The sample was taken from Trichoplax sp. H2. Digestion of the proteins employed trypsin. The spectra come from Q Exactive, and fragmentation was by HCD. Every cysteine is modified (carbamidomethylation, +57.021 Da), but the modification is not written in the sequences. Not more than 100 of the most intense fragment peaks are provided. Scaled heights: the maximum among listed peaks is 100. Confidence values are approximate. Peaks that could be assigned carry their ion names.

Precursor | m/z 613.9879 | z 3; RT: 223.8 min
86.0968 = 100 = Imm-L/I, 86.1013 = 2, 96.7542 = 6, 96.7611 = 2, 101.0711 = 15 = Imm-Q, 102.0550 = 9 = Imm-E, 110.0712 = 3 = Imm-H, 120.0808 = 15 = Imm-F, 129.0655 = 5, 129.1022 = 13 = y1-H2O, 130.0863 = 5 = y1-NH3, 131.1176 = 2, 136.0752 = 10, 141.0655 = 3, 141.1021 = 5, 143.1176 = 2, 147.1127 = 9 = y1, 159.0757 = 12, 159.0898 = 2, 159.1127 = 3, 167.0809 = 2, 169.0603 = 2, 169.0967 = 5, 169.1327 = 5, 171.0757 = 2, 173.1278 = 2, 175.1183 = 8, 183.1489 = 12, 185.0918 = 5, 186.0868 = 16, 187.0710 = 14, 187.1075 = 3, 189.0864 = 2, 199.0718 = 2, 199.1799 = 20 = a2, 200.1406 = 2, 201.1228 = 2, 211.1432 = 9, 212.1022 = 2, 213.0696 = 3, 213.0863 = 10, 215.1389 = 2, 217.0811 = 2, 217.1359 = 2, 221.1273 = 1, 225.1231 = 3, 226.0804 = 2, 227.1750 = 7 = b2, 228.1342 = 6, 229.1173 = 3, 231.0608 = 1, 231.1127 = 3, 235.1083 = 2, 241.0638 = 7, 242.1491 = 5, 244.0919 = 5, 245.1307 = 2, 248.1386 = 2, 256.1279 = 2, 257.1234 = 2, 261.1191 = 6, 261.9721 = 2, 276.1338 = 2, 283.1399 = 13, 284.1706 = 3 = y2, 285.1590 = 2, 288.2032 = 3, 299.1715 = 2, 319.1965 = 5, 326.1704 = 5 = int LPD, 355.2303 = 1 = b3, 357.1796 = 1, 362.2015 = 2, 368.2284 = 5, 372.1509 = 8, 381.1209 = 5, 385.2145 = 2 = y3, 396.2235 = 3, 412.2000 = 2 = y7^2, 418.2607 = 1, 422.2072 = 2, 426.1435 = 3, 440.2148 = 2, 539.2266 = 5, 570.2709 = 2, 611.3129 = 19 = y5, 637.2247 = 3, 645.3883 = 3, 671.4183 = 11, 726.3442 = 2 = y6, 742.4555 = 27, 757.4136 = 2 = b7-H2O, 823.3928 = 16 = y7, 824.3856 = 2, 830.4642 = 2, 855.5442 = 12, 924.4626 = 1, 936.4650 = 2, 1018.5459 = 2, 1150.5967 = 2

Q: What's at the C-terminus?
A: Lysine, K.

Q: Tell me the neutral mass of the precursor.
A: Take the m/z, subtract 1.00728, multiply what remains by 3, and you get 1838.942 Da.

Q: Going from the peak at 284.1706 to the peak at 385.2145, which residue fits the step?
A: The spacing of 101.0439 matches threonine (T), whose residue mass is 101.0477.

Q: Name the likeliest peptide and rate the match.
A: ILQFSSVELPDPETHK - near certain, 99%

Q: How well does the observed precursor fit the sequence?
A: m/z calculated: 613.9878. Resulting error: +0.2 ppm.

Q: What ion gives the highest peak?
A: The annotation at m/z 86.0968 is Imm-L/I, which stands for the immonium ion of leucine or isoleucine.

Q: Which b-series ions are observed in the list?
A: b2 and b3.

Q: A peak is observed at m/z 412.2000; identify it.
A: m/z 412.2000 is y7^2: the last 7 residues (PDPETHK), charge 2+.